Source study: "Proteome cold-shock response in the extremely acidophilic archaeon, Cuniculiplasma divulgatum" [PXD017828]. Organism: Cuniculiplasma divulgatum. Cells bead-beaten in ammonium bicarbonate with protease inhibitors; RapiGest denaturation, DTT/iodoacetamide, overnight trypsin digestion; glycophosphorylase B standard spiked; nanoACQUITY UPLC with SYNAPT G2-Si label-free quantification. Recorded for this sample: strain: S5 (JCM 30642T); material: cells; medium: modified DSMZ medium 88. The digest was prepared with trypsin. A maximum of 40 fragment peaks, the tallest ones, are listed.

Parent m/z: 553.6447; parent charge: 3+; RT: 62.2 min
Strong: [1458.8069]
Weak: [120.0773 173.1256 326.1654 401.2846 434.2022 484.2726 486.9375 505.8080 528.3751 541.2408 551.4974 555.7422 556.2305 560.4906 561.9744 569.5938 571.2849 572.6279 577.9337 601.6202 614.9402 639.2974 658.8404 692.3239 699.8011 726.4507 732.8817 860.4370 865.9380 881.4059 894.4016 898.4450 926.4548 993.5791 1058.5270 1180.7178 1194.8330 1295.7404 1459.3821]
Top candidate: SIYDGIQRPLDIIR
Certainty: 0.90
Other possibilities: none found
Modifications: none | Elemental formula: C74H123N21O22 | Monoisotopic mass: 1657.9152 Da | Error: -1.7 ppm | Intensity explained: 69% | Backbone bonds with an ion: 6 of 13 | From protein: A-type ATP synthase subunit A (atpA, A0A1N5S1F9) | Location: 80-93 | Taxon: Cuniculiplasma divulgatum | Precursor neutral mass: 1657.912 Da | Residues the ladder does not order: S1-I2, G5-I6, Q7-R8, P9-D11, I12-R14
Peaks accounted for:
a2+: 173.1256
y3+: 401.2846
y12+++: 486.9375
y8++: 505.8080
y6+: 726.4507
y8-NH3+: 993.5791
y10+: 1180.7178
y11+: 1295.7404
y12+: 1458.8069